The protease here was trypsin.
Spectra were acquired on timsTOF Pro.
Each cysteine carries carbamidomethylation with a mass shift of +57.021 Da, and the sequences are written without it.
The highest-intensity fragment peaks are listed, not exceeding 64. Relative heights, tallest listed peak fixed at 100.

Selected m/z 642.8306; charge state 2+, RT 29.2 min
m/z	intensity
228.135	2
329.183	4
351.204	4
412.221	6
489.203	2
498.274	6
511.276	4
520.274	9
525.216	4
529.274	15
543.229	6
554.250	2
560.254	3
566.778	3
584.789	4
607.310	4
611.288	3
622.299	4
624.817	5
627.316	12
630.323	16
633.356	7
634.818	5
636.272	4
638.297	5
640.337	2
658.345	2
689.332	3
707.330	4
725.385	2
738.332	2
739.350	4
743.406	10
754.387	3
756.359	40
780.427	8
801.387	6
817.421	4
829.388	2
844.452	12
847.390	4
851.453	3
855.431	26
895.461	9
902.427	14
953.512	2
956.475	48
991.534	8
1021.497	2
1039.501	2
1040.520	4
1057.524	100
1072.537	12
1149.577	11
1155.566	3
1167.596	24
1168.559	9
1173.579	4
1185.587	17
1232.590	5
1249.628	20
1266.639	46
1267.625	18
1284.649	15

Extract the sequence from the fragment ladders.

The uncharged mass of the precursor at m/z 642.8306 (2+) is 1283.647 Da.

y series, read from the C-terminus, starting from water plus a proton (19.018):
y ion 351.204: +332.186 = unidentified residues
y ion 498.274: +147.070 = F
y ion 627.316: +129.042 = E
y ion 756.359: +129.043 = E
y ion 855.431: +99.072 = V
y ion 956.475: +101.044 = T
y ion 1057.524: +101.049 = T
y ion 1185.587: +128.063 = Q
Last y ion to whole peptide (MH+): 99.07 = V

b ladder as read from the N-terminus, with a proton (1.007) as the base:
b2 228.135: +227.128 = a gap consistent with A + R, or L/I + N, or Q + V
b3 329.183: +101.048 = T
b ion 658.345: +329.162 = unidentified residues

These steps get as far as VQTTVEEF{332.186}, leaving the gaps open.

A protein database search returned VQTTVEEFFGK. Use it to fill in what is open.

The gap of 332.186 is FGK, calculated 332.185.
The whole peptide comes to 1283.640 Da, against 1283.647 measured.

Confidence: almost certain, 99%
Peak assignments:
228.135 → b2
329.183 → b3
351.204 → y3
412.221 → b4-H2O
498.274 → y4
627.316 → y5
640.337 → b6-H2O
658.345 → b6
756.359 → y6
855.431 → y7
956.475 → y8
1057.524 → y9
1168.559 → y10-NH3
1185.587 → y10
1284.649 → parent